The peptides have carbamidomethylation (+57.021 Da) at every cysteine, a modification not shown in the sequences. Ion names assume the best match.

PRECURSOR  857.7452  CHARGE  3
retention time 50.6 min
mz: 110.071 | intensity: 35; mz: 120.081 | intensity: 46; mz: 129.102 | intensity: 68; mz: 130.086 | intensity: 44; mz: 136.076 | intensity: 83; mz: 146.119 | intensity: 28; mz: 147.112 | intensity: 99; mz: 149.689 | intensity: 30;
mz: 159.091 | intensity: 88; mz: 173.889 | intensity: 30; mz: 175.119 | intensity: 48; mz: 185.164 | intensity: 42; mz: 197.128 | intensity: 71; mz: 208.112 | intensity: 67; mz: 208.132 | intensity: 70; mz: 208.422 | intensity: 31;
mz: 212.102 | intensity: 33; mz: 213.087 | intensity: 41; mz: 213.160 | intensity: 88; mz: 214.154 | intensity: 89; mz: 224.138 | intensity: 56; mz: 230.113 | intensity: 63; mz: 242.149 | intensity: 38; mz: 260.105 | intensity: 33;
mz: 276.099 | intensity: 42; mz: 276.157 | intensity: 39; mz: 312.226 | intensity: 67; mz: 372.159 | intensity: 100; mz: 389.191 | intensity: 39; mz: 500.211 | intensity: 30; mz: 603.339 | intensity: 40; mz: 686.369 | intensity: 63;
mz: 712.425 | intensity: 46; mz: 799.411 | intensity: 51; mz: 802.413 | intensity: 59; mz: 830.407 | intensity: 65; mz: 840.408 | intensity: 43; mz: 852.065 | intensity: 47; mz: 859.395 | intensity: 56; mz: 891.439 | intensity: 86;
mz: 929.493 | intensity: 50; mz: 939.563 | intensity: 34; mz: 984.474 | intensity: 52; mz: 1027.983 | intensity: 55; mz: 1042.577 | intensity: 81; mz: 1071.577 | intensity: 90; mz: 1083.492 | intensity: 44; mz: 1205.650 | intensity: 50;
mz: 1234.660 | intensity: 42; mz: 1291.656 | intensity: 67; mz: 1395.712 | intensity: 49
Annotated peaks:
y1: 147.112
y2: 276.157
y6: 686.369
y8: 929.493
y9: 1042.577
y10: 1205.650
y10²⁺: 603.339
y11: 1395.712
y15²⁺: 891.439
y16²⁺: 984.474
y17²⁺: 1027.983
b2: 242.149
b3: 389.191
y1-H2O: 129.102
y1-NH3: 130.086
y18-NH3²⁺: 1083.492
b2-H2O: 224.138
b3-NH3: 372.159
b4-NH3: 500.211
a2: 214.154
precursor-NH3³⁺: 852.065
internal-M(+15.99)Q: 276.099
immonium Y: 136.076
immonium W: 159.091
Candidate sequences:
#1 QIM(+15.99)QSWADAEW(+3.99)YLSRPELAEK: fairly confident
Modified residues: oxidation on M3 and oxidation to kynurenine on W11; Elemental formula: C114H171N29O37S; Error: +1.0 ppm; Share of listed intensity explained: 51%; Cleavages seen: 12 of 20; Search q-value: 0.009; Neutral mass: 2570.214 Da

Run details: The peptides result from digestion with trypsin. Spectra were acquired by HCD fragmentation; the instrument was Q Exactive.